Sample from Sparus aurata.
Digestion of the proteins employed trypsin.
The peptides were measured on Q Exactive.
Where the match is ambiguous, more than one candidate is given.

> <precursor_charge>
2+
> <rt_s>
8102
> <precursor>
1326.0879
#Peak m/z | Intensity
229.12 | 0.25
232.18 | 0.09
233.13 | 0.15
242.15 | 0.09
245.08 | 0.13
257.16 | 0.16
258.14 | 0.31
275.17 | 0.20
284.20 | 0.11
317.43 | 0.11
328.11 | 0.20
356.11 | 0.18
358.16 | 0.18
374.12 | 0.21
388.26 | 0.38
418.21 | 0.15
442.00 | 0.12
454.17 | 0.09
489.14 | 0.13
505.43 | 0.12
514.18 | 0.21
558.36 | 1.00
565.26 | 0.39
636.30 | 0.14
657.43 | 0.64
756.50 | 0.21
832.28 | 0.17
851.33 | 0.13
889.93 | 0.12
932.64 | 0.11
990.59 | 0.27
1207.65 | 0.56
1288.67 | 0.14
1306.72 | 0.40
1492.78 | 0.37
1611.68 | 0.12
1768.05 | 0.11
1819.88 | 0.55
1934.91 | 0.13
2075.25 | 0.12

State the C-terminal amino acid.
K (lysine).

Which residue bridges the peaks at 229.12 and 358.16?
Spacing 129.04 -> glutamate (E), residue mass 129.04.

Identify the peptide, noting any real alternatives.
LDEEDDDPDDGEVGC(+57.02)SFVVGLIQK 99%

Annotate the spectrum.
m/z 558.36: y5
m/z 657.43: y6
m/z 1207.65: y11
m/z 1819.88: y17
m/z 1306.72: y12
m/z 388.26: y3
m/z 1492.78: y14
m/z 258.14: y2-NH3
m/z 990.59: y9
m/z 229.12: b2
m/z 374.12: int. DEE
m/z 756.50: y7
m/z 514.18: int. PDDGE
m/z 275.17: y2
m/z 328.11: int. DDP
m/z 356.11: int. DEE-H2O
m/z 358.16: b3
m/z 832.28: b7
m/z 257.16: y2-H2O
m/z 245.08: int. DE
m/z 489.14: int. DEED
m/z 1934.91: y18
m/z 284.20: int. GLI
m/z 242.15: int. IQ

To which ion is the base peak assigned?
The signal at m/z 558.36 corresponds to y5, namely the last 5 residues (GLIQK), charge 1+.

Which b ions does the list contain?
b2, b3 and b7.

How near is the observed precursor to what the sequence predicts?
m/z calculated: 1326.0869. Resulting error: +0.8 ppm.

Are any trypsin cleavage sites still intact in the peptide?
Zero missed sites.